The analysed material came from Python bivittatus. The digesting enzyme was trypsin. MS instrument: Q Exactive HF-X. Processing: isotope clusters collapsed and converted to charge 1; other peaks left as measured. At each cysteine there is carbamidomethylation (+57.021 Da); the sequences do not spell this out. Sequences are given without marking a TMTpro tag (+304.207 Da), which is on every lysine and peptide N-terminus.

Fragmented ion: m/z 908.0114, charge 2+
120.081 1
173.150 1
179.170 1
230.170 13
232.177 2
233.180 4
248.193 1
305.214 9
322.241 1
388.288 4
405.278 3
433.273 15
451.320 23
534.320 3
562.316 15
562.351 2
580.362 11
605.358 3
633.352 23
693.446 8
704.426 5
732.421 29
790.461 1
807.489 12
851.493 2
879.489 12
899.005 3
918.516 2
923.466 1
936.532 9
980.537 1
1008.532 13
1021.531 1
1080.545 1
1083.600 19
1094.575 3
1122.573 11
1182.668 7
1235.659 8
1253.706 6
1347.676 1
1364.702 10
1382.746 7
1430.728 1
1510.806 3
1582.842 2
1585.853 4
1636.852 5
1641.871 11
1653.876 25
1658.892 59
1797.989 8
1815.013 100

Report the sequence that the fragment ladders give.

For precursor m/z 908.0114 and charge 2+: neutral mass 1814.008 Da.

y series | from C-terminus | start H2O + H+ (19.018):
y1 451.320: +432.302 = K(+304.21)
y2 580.362: +129.042 = E
y3 693.446: +113.084 = L/I
y4 807.489: +114.043 = N
y5 936.532: +129.043 = E
y6 1083.600: +147.068 = F
y7 1182.668: +99.068 = V
y8 1253.706: +71.038 = A
y9 1382.746: +129.040 = E
Final y -> MH+: 432.27 = Q with the terminal +304.21

b series from the N-terminal end, starting value H+ (1.007):
b1 433.273: +432.266 = Q with the terminal +304.21
b2 562.316: +129.043 = E
b3 633.352: +71.036 = A
b4 732.421: +99.069 = V
b5 879.489: +147.068 = F
b6 1008.532: +129.043 = E
b7 1122.573: +114.041 = N
b8 1235.659: +113.086 = L/I
b9 1364.702: +129.043 = E
Going from the last b ion to the whole peptide (MH+ minus water): 432.30 = K(+304.21)

The match is QEAVFENLEK (calculated mass 1814.007 Da). Note that the steps do not separate L from I.

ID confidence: confident
Peak assignments: 120.081: imm. F; 305.214: intact tag; 405.278: a(1); 433.273: b(1); 451.320: y(1); 534.320: a(2); 562.316: b(2); 562.351: y(2)-H2O; 580.362: y(2); 605.358: a(3); 633.352: b(3); 693.446: y(3); 704.426: a(4); 732.421: b(4); 790.461: y(4)-NH3; 807.489: y(4); 851.493: a(5); 879.489: b(5); 899.005: p-H2O++; 918.516: y(5)-H2O; 936.532: y(5); 980.537: a(6); 1008.532: b(6); 1083.600: y(6); 1094.575: a(7); 1122.573: b(7); 1182.668: y(7); 1235.659: b(8); 1253.706: y(8); 1347.676: b(9)-NH3; 1364.702: b(9); 1382.746: y(9); 1815.013: p